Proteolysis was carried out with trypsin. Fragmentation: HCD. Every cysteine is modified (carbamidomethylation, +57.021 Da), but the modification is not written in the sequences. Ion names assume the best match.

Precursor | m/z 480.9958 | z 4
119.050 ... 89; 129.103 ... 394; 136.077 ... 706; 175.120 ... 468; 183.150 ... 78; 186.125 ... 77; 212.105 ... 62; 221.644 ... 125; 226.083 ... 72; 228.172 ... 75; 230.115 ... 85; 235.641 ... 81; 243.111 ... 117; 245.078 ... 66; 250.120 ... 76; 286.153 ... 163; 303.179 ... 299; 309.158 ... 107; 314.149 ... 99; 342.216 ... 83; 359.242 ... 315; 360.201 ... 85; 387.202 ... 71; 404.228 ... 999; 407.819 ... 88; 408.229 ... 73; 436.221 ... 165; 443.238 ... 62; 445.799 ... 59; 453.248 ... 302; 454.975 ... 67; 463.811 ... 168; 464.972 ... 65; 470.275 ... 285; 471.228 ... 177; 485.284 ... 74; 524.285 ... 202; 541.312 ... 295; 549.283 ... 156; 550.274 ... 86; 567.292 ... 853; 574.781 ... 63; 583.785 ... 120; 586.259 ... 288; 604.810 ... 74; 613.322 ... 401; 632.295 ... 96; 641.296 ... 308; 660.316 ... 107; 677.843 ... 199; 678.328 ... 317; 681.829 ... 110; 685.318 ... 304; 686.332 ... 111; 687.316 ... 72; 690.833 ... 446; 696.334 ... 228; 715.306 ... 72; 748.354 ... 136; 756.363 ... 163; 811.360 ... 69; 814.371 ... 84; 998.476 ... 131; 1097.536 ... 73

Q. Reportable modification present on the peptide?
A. Modifications to report: none.

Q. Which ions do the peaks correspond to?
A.
y(1) +R 175.12
y(2) +Q 303.18
y(3) +T 404.23
y(4) +Y 567.29
y(5) +E 696.33
y(6) +D 811.36
y(9)++ +RAQ 583.79
y(10)++ +D 641.30
y(11)++ +V 690.83
b(2) +KV 228.17
b(3) +N 342.22
b(4) +Q 470.28
b(4)++ 235.64
b(5) +A 541.31
b(11)++ 613.32
b(12)++ +E 677.84
y(2)-NH3 286.15
y(3)-NH3 387.20
y(4)-H2O 549.28
y(5)-H2O 678.33
y(9)-H2O++ 574.78
y(10)-H2O++ 632.30
y(11)-H2O++ 681.83
b(4)-NH3 453.25
b(5)-NH3 524.29
b(11)-NH3++ 604.81
int TQ-H2O 212.11
int TQ 230.12
int NQ 243.11
int DE 245.08
int NQA 314.15
Y immonium 136.08

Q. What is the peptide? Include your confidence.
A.
#1 KVNQAVDRAQDEYTQR | very high, 99%